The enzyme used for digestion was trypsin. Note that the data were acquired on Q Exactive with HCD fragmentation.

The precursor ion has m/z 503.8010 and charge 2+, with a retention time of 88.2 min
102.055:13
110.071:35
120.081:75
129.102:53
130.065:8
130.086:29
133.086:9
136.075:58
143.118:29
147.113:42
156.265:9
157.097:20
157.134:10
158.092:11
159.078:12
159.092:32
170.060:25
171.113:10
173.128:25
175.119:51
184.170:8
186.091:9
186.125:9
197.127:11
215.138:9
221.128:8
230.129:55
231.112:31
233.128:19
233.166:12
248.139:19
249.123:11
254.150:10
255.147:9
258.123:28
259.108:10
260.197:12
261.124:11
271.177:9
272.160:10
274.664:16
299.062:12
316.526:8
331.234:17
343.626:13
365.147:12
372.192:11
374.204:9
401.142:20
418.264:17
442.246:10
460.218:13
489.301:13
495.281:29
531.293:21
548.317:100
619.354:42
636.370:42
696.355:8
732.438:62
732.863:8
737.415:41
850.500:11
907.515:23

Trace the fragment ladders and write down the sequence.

Precursor m/z 503.8010 at 2+ works out to 1005.587 Da neutral mass.

The y ions, taken from the C-terminus, build up from water plus a proton (19.018):
y1 147.113: +128.095 = K
y2 260.197: +113.084 = L/I
y3 331.234: +71.037 = A
y4 418.264: +87.030 = S
y5 489.301: +71.037 = A
y6 636.370: +147.069 = F
y7 737.415: +101.045 = T
y8 850.500: +113.085 = L/I
y9 907.515: +57.015 = G
Mass difference, last y ion to MH+: 99.08 = V

VGLTFASALK, calculated mass 1005.586 Da, is the peptide that was matched. The mass differences alone cannot distinguish L from I.

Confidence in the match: firm
Peaks accounted for: 120.081 is imm F | 129.102 is a(2) | 130.086 is y(1)-NH3 | 147.113 is y(1) | 157.097 is b(2) | 254.150 is int(GLT-H2O) | 260.197 is y(2) | 272.160 is int(GLT) | 331.234 is y(3) | 418.264 is y(4) | 489.301 is y(5) | 495.281 is precursor-NH3++ | 636.370 is y(6) | 737.415 is y(7) | 850.500 is y(8) | 907.515 is y(9)